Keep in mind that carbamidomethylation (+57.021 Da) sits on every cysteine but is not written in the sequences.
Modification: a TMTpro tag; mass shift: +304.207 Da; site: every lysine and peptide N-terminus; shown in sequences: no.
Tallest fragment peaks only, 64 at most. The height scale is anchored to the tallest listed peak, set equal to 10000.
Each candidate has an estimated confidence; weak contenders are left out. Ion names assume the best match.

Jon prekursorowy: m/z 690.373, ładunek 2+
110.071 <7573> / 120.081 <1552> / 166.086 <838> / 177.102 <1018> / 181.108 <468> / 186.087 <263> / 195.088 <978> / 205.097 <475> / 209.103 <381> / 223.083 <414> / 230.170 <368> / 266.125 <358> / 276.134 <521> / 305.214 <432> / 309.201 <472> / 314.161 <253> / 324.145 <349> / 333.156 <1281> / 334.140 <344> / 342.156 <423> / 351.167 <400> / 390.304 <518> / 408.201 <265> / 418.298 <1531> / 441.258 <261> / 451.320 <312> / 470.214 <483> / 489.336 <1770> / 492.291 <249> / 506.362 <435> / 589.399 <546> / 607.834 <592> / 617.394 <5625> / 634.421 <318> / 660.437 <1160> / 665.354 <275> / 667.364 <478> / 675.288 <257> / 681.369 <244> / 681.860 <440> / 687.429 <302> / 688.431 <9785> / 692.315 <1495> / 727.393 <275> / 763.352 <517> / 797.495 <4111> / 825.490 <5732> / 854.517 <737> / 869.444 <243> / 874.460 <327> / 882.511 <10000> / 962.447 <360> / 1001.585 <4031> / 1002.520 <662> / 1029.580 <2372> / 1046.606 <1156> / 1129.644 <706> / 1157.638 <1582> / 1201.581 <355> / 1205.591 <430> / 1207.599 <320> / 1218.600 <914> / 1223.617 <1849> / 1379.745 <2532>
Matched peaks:
- 110.071: Imm-H
- 120.081: Imm-F
- 166.086: y(1)
- 181.108: int AH-CO
- 186.087: int QG
- 195.088: int HG
- 205.097: y(2)-H2O
- 209.103: int AH
- 266.125: int AHG
- 276.134: int FQ
- 305.214: tag ion
- 333.156: y(3)-H2O
- 334.140: y(3)-NH3
- 342.156: int HGF
- 351.167: y(3)
- 390.304: a(1)
- 408.201: int AQAH
- 418.298: b(1)
- 470.214: int HGFQ
- 489.336: b(2)
- 589.399: a(3)
- 607.834: b(9)++
- 617.394: b(3)
- 660.437: a(4)
- 675.288: y(6)-NH3
- 681.369: precursor-H2O++
- 681.860: precursor-NH3++
- 688.431: b(4)
- 692.315: y(6)
- 763.352: y(7)
- 797.495: a(5)
- 825.490: b(5)
- 854.517: a(6)
- 882.511: b(6)
- 962.447: y(9)
- 1001.585: a(7)
- 1029.580: b(7)
- 1129.644: a(8)
- 1157.638: b(8)
- 1379.745: precursor
Leading candidate: LAQAHGFQGF (0.99)
Monoisotopic mass: 1378.7318 Da; Cleavages seen: 9 of 9; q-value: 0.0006; Taxon: Rattus norvegicus; Peptide ends: one end was not made by the enzyme; Residues whose order the peaks leave open: none

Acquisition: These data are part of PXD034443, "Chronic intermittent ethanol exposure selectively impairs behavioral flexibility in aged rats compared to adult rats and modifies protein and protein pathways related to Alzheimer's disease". Organism: Rattus norvegicus. Sample details: material: hippocampus; time: young adult (8 weeks old at start); tmt mix: ethanol gavage and water gavage rats; fraction: 7. Protein cleavage by trypsin. For these measurements the instrument was Q Exactive HF.